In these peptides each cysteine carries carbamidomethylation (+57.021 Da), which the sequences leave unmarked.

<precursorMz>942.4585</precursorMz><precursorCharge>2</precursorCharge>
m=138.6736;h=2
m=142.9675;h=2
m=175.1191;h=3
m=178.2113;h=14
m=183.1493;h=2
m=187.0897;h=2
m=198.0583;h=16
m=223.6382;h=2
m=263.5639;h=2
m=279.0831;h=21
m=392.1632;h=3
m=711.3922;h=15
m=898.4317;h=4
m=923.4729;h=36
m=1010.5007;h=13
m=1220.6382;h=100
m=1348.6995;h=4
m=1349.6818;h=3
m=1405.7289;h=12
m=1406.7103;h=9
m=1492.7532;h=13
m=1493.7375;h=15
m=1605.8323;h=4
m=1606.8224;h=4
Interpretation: MM(+15.99)ISGGAPLSPDTHAQVR
Reliability: 55%
Next best: M(+15.99)MISGGAPLSPDTHAQVR, probability 45%
Localization is not certain.
Neutral mass: 1882.902 Da
Fragment annotation (best match): {"1220.6382": "y11", "923.4729": "y8", "279.0831": "b2", "711.3922": "y6", "1010.5007": "y9", "1492.7532": "y15", "1405.7289": "y14", "1348.6995": "y13", "1606.8224": "y16 isotope", "1605.8323": "y16", "392.1632": "b3", "175.1191": "y1"}

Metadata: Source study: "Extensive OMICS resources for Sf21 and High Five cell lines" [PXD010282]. The study's record names Spodoptera frugiperda and Trichoplusia ni. Sample conditions: strain: High Five; material: cells; extract: tryptic peptides, high pH reversed-phase prefractionated; method: MaxQuant Andromeda peak list, HCD FTMS. Enzyme used for proteolysis: trypsin. Fragments with a clear isotope pattern were recalculated as singly charged ions.